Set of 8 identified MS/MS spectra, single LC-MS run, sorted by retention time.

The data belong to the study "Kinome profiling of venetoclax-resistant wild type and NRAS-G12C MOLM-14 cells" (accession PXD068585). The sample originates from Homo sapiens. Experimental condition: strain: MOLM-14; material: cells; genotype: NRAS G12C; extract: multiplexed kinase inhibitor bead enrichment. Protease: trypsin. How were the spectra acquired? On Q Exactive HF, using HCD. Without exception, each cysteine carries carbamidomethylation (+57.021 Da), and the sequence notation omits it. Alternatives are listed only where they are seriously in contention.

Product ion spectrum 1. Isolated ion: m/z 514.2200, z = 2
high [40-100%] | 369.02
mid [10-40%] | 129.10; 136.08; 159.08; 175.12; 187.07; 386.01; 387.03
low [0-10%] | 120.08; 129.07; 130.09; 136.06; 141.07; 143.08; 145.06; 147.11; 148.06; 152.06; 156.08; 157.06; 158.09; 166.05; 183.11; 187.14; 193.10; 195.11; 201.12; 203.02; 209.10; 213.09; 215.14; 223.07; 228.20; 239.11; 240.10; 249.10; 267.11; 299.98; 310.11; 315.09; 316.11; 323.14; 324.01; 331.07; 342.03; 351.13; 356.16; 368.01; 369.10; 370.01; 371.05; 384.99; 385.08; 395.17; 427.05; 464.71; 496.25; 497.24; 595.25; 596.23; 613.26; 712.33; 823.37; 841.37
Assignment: GEEVQEHAE (strong)
Molecular formula: C41H62N12O19; Mass error: +0.0 ppm; Cleavages seen: 5 of 8; Source protein: Cilia- and flagella-associated protein 410 (CFAP410, O43822); Neutral mass: 1026.425 Da
Ions assigned:
y(1) 148.06
a(2) 159.08
b(2) 187.07
b(3) 316.11
y(3) 356.16
y(5)-H2O 595.25
y(5)-NH3 596.23
y(5) 613.26
y(6) 712.33
y(7) 841.37

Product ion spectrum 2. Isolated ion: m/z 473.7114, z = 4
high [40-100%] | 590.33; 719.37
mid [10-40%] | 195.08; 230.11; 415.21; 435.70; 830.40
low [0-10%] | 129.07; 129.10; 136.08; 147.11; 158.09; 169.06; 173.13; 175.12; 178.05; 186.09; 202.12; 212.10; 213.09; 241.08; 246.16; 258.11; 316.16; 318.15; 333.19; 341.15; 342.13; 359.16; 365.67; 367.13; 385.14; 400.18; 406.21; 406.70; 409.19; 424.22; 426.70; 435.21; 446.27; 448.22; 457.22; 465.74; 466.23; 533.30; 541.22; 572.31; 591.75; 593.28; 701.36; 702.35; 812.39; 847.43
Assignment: HRPSDHSYSDSTEM[Oxidation]VK (strong)
Molecular formula: C77H118N24O30S; Mass error: -0.1 ppm; Cleavages seen: 5 of 15; Source protein: Inhibitor of nuclear factor kappa-B kinase subunit alpha (CHUK, O15111); Neutral mass: 1890.816 Da
Ions assigned:
y(1)-H2O 129.10
Imm-Y 136.08
y(1) 147.11
b(6) 2+ 365.67
b(7)-H2O 2+ 400.18
b(7) 2+ 409.19
b(10) 2+ 591.75
b(5) 593.28

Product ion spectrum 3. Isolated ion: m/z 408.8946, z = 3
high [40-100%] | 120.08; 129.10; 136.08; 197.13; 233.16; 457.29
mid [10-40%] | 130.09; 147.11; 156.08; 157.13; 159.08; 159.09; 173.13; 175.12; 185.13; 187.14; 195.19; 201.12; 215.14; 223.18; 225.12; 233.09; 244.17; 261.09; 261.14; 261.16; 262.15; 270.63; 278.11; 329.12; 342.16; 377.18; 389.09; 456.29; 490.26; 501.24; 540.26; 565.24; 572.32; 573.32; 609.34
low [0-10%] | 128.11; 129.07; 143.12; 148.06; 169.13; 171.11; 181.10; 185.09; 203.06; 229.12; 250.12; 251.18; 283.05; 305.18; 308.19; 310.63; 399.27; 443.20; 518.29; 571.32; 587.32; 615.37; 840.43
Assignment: ALVTSGSPLHSR (strong)
Molecular formula: C52H89N17O17; Mass error: -0.2 ppm; Cleavages seen: 5 of 11; Source protein: WD repeat- and FYVE domain-containing protein 4 (WDFY4, Q6ZS81); Neutral mass: 1223.662 Da
Ions assigned:
a(2) 157.13
y(1) 175.12
b(2) 185.13
y(2) 262.15
y(5) 2+ 305.18
y(5) 609.34
y(8) 840.43

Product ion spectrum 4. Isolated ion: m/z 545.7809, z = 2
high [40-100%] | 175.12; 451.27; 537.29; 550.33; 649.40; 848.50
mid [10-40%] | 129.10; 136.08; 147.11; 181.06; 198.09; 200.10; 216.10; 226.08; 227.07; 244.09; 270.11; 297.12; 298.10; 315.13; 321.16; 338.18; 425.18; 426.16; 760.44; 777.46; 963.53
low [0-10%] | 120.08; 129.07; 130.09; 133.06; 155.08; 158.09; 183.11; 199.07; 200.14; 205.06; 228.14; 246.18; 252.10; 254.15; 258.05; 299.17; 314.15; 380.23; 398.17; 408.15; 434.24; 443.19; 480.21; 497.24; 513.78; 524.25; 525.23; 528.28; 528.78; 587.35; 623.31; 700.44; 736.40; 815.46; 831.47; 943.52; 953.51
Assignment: M[Oxidation]GADLNNIVK (strong)
Molecular formula: C45H79N13O16S; Mass error: -1.5 ppm; Cleavages seen: 7 of 9; Neutral mass: 1089.547 Da
Ions assigned:
y(1)-H2O 129.10
y(1)-NH3 130.09
y(1) 147.11
b(2) 205.06
y(2) 246.18
parent-CH4SO 2+ 513.78
y(5) 587.35
y(6) 700.44
y(7) 815.46
y(9) 943.52
Looks chimeric with: QDAQVVLYR/2 at m/z 546.30, with y(1) 175.12, b(2) 244.09, b(3) 315.13, y(2) 338.18, b(4) 443.19, y(3) 451.27, y(4) 550.33, y(5) 649.40, y(6) 777.46, y(7) 848.50, y(8) 963.53

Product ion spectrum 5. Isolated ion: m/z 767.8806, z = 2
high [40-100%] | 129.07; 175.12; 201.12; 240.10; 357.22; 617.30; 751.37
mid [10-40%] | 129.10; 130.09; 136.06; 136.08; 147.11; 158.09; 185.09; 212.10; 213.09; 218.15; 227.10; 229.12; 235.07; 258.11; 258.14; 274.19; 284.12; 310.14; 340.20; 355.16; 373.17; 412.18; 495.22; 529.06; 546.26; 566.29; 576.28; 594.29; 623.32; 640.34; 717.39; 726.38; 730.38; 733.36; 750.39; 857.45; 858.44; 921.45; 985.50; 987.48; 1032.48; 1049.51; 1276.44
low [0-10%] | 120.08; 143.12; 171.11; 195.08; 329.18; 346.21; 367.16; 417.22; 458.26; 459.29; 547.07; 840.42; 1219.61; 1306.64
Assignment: DLSGLQGM[Oxidation]NGSIQAK (very strong)
Molecular formula: C62H107N19O24S; Mass error: +0.6 ppm; Cleavages seen: 10 of 14; Source protein: 1-phosphatidylinositol 3-phosphate 5-kinase (PIKFYVE, Q9Y2I7); Neutral mass: 1533.747 Da
Ions assigned:
y(1)-H2O 129.10
y(1)-NH3 130.09
y(1) 147.11
a(2) 201.12
y(2) 218.15
b(2) 229.12
internal-LSG 258.14
y(3)-NH3 329.18
y(3) 346.21
b(4)-H2O 355.16
b(4) 373.17
y(4) 459.29
y(7) 717.39
y(9)-CH4SO 857.45
y(9) 921.45
y(10)-CH4SO 985.50
y(10)-NH3 1032.48
y(10) 1049.51
y(12) 1219.61
y(13) 1306.64

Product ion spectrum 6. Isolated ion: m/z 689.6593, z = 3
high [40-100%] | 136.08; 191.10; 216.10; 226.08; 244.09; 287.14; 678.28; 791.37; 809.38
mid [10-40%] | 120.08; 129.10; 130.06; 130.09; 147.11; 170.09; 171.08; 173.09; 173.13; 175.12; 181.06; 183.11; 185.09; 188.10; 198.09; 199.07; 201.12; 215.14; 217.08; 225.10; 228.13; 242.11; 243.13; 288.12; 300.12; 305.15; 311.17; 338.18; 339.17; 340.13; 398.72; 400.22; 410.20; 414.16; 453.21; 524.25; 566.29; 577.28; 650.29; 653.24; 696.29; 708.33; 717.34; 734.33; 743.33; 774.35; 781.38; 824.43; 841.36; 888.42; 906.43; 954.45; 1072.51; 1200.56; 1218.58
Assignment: ENLDSHLPPSQNTSELNTA (strong)
Molecular formula: C85H135N25O35; Mass error: +0.4 ppm; Cleavages seen: 8 of 18; Source protein: Cyclin-dependent kinase 6 (CDK6, Q00534); Neutral mass: 2065.956 Da
Ions assigned:
y(2)-H2O 173.09
internal-PS 185.09
y(2) 191.10
internal-SE-H2O 199.07
internal-EL-CO 215.14
a(2) 216.10
internal-SE 217.08
internal-SH 225.10
b(2)-H2O 226.08
internal-NL 228.13
internal-EL 243.13
b(2) 244.09
y(3)-H2O 287.14
y(3)-NH3 288.12
y(3) 305.15
internal-SHL 338.18
b(3)-H2O 339.17
internal-DSH 340.13
y(4)-H2O 400.22
internal-PPSQ 410.20
internal-LDSH 453.21
internal-PPSQN 524.25
b(6)-H2O 678.28
b(6) 696.29
b(13)-H2O 2+ 708.33
b(13) 2+ 717.34
a(7) 781.38
b(7)-H2O 791.37
b(7) 809.38
b(8)-H2O 888.42
b(8) 906.43
b(10)-H2O 1072.51
b(11)-H2O 1200.56
b(11) 1218.58

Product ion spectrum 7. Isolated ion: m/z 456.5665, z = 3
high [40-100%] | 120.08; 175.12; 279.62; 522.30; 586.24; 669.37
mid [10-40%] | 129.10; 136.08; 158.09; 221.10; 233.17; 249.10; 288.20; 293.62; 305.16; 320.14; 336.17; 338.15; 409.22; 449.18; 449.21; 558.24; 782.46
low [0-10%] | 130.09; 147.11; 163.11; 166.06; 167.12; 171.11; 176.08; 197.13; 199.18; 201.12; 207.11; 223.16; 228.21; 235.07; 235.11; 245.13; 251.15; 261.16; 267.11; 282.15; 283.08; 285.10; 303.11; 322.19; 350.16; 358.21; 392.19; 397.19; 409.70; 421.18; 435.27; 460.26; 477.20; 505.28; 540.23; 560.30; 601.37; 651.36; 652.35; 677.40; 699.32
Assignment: [Gln->pyro-Glu]-QHAEHIFLSFR (very strong)
Molecular formula: C64H90N18O16; Mass error: -0.4 ppm; Cleavages seen: 9 of 10; Source protein: Exportin-4 (XPO4, Q9C0E2); Neutral mass: 1366.678 Da
Ions assigned:
Imm-F 120.08
y(1)-NH3 158.09
y(1) 175.12
internal-LS 201.12
internal-SF-CO 207.11
a(2) 221.10
internal-HI-CO 223.16
internal-IF-CO 233.17
internal-SF 235.11
b(2) 249.10
internal-HI 251.15
internal-IF 261.16
internal-EH 267.11
b(5) 2+ 293.62
b(3)-NH3 303.11
y(2)-NH3 305.16
b(3) 320.14
y(2) 322.19
internal-HAE 338.15
b(6) 2+ 350.16
y(3)-NH3 392.19
y(3) 409.22
a(4) 421.18
b(4) 449.18
y(7) 2+ 460.26
y(4)-NH3 505.28
y(4) 522.30
a(5) 558.24
y(9) 2+ 560.30
b(5) 586.24
y(5)-H2O 651.36
y(5) 669.37
b(6) 699.32
y(6) 782.46

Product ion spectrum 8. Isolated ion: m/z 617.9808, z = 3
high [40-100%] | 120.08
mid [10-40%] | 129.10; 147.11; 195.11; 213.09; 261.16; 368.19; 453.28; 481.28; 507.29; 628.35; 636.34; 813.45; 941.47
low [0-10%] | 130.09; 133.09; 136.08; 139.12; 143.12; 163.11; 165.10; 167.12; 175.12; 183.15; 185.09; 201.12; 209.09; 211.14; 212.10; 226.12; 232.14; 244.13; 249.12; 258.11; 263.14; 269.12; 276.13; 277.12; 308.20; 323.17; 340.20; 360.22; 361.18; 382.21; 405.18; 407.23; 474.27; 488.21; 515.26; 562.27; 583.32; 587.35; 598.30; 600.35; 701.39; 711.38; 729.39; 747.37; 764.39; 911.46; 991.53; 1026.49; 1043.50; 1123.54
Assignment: LPNGVFTPDFQEFVNK (very strong)
Molecular formula: C87H126N20O25; Mass error: +0.1 ppm; Cleavages seen: 13 of 15; Source protein: Dual specificity mitogen-activated protein kinase kinase 2 (MAP2K2, P36507); Neutral mass: 1850.921 Da
Ions assigned:
Imm-F 120.08
y(1)-H2O 129.10
y(1)-NH3 130.09
y(1) 147.11
a(2) 183.15
internal-PD-CO 185.09
b(2) 211.14
internal-PN 212.10
internal-PD 213.09
y(2)-NH3 244.13
internal-FT 249.12
internal-QE 258.11
y(2) 261.16
internal-PNG 269.12
internal-FQ 276.13
internal-EF 277.12
y(3) 360.22
internal-FVN 361.18
internal-PNGV 368.19
b(4) 382.21
internal-FQE 405.18
a(5) 453.28
b(5) 481.28
internal-PDFQ 488.21
y(4) 507.29
internal-PNGVF 515.26
y(9) 2+ 562.27
a(6) 600.35
b(6) 628.35
y(5) 636.34
a(7) 701.39
b(7)-H2O 711.38
b(7) 729.39
y(6)-NH3 747.37
y(6) 764.39
y(7) 911.46
b(9) 941.47
y(8) 1026.49
y(9) 1123.54